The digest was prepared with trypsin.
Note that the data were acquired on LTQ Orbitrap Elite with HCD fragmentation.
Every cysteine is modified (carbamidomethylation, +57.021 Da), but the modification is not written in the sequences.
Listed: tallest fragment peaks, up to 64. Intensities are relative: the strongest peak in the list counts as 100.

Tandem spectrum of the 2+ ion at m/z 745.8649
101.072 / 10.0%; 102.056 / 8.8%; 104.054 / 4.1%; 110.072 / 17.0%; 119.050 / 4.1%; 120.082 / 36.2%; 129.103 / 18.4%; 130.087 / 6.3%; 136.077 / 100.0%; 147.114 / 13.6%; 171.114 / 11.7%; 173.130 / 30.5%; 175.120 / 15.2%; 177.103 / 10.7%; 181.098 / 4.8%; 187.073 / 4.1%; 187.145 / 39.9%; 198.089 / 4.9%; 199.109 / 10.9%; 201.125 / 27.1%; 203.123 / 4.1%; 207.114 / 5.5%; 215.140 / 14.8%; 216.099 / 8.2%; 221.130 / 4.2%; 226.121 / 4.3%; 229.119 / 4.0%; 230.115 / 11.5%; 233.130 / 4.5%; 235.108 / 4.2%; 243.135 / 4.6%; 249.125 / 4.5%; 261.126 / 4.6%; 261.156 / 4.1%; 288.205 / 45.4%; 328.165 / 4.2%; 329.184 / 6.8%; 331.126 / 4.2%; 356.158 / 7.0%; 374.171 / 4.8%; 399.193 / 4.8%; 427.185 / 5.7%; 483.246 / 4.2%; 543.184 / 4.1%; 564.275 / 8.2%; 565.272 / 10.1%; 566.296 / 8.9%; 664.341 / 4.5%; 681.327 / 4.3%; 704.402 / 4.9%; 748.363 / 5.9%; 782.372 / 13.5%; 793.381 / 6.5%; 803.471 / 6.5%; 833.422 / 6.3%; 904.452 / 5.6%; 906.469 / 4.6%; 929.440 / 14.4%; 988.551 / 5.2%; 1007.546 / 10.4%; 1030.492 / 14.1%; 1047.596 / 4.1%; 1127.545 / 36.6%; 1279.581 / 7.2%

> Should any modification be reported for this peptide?
No, none to report.

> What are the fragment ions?
175.12 = y1, 288.21 = y2, 566.30 = y4, 681.33 = y5, 782.37 = y6, 929.44 = y7, 1030.49 = y8, 1127.55 = y9, 564.28 = y9 2+, 201.13 = b2, 173.13 = a2, 171.11 = internal PT-CO, 181.10 = internal PT-H2O, 199.11 = internal PT, 221.13 = internal TF-CO, 229.12 = internal DI, 233.13 = internal YP-CO, 249.13 = internal TF, 261.13 = internal YP, 120.08 = imm. F, 136.08 = imm. Y

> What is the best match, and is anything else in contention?
SLYPTFTDYDIR 0.99
Another precursor seems to contribute: QSDIMIVAGTLTNK (2+), giving 147.11 = y1, 216.10 = b2, 261.16 = y2, 331.13 = b3, 704.40 = y7, 803.47 = y8, 1047.60 = y10